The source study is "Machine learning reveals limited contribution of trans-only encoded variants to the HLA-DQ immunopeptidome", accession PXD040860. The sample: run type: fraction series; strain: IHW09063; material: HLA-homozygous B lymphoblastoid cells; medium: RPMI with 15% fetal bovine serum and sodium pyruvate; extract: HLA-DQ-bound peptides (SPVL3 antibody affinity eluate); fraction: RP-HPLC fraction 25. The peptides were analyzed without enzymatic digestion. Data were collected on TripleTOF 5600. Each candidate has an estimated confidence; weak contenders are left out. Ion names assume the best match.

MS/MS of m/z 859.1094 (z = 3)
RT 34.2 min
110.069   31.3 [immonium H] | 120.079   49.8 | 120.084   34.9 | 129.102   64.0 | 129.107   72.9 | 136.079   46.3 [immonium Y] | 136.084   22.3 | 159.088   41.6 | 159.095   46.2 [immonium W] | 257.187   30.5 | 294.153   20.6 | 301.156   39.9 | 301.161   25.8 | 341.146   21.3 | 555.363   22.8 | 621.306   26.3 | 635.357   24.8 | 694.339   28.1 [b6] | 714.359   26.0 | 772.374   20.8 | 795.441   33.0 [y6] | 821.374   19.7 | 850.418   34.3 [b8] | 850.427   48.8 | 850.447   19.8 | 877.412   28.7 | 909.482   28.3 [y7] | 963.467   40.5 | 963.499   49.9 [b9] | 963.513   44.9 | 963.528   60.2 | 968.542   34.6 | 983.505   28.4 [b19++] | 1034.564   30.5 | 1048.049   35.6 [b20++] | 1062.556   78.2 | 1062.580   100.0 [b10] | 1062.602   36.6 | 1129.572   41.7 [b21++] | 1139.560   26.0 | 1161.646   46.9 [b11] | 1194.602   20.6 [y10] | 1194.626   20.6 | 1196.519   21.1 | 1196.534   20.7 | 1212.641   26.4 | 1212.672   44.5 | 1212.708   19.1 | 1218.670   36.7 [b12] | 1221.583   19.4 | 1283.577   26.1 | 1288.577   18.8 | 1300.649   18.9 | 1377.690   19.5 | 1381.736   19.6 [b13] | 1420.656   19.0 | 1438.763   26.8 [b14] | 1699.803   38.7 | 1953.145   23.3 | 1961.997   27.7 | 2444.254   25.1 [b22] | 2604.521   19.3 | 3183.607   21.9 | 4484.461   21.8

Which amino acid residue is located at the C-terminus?
L/I (leucine or isoleucine).

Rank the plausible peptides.
TQNVNHGVLVVGYGDLNGKEYWL
How sure: secure

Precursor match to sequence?
Referenced to the computed m/z of 859.1028, the error is +7.6 ppm.

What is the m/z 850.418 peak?
mz=850.418; ion=b8; description=the first 8 residues (TQNVNHGV), charge 1+

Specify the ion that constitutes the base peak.
The ion b10 accounts for m/z 1062.580: the first 10 residues (TQNVNHGVLV), charge 1+.

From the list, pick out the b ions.
b6, b8, b9, b10, b11, b12, b13, b14, b19, b20, b21 and b22.